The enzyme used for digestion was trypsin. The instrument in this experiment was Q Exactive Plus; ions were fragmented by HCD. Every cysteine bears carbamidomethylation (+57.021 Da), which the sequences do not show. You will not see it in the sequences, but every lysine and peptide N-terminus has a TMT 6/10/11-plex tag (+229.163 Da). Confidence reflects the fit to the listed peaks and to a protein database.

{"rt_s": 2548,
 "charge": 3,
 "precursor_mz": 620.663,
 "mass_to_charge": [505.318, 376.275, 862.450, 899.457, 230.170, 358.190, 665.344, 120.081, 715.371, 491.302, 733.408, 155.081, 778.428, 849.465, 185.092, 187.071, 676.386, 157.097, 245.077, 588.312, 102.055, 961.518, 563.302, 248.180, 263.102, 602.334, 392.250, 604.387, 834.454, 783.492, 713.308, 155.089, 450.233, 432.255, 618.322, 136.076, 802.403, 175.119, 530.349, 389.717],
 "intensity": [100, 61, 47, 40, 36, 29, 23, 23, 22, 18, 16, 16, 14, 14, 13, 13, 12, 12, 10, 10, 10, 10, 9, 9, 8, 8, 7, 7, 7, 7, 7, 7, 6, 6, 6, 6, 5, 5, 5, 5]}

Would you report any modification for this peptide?
No, none.

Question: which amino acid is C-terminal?
Arginine (R).

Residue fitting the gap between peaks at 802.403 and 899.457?
Delta = 97.054; match: proline (P) (residue mass 97.053).

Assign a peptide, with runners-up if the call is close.
EFGLGEVPSPGEIGSR (prob. 99%)

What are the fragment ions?
imm E (102.06) | imm F (120.08) | y1 (175.12) | whole tag (230.17) | y7++ (358.19) | y4 (432.26) | y9++ (450.23) | b3 (563.30) | y6 (618.32) | b4 (676.39) | y7 (715.37) | b5 (733.41) | y8 (802.40) | a6 (834.45) | b6 (862.45) | y9 (899.46) | b7 (961.52)

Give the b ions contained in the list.
b3, b4, b5, b6 and b7.

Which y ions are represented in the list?
y1, y4, y6, y7, y8 and y9.

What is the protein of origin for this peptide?
MBL fold metallo-hydrolase (E8L03_03655, A0ABX6NCK7), residues 782 to 797.

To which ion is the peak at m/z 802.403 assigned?
The ion y8 accounts for m/z 802.403: the last 8 residues (SPGEIGSR), charge 1+.